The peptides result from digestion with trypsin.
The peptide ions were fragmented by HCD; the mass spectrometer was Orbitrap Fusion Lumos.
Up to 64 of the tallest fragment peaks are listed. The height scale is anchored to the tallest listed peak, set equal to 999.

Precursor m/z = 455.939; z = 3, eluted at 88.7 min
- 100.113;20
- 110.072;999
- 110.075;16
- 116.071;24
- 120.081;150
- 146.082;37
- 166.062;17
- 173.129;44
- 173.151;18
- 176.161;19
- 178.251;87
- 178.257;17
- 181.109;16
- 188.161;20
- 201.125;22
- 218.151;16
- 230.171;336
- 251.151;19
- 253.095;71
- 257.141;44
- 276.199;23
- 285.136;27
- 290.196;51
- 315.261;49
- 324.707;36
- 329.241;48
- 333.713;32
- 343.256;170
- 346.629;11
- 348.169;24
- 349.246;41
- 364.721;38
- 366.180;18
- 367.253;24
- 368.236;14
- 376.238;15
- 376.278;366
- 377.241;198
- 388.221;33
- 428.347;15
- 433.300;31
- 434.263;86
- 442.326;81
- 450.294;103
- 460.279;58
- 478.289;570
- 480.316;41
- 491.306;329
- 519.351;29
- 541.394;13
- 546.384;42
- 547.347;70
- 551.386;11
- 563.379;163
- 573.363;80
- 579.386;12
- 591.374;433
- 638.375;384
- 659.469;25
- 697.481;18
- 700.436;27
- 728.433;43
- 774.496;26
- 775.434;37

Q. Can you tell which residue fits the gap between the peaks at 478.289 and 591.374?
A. The peaks are 113.085 apart, matching leucine or isoleucine (L/I) with residue mass 113.084.

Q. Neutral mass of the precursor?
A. Taking the proton mass 1.00728 off the m/z and then multiplying by 3 gives 1364.795 Da.

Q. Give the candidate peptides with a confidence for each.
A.
1. [TMT6plex]-FTLHFDK[TMT6plex] [0.99]

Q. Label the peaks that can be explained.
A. 376.278 y1 | 491.306 y2 | 638.375 y3 | 775.434 y4 | 388.221 y4 2+ | 377.241 b1 | 478.289 b2 | 591.374 b3 | 728.433 b4 | 364.721 b4 2+ | 460.279 b2-H2O | 573.363 b3-H2O | 349.246 a1 | 450.294 a2 | 563.379 a3 | 700.436 a4 | 251.151 internal LH | 257.141 internal HF-CO | 285.136 internal HF | 110.072 imm. H | 120.081 imm. F | 230.171 tag ion

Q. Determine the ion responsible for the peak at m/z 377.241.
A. The peak at m/z 377.241 is b1: the first residue (F), charge 1+.

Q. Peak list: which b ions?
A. b1, b2, b3 and b4.

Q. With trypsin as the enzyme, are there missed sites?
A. Zero missed sites.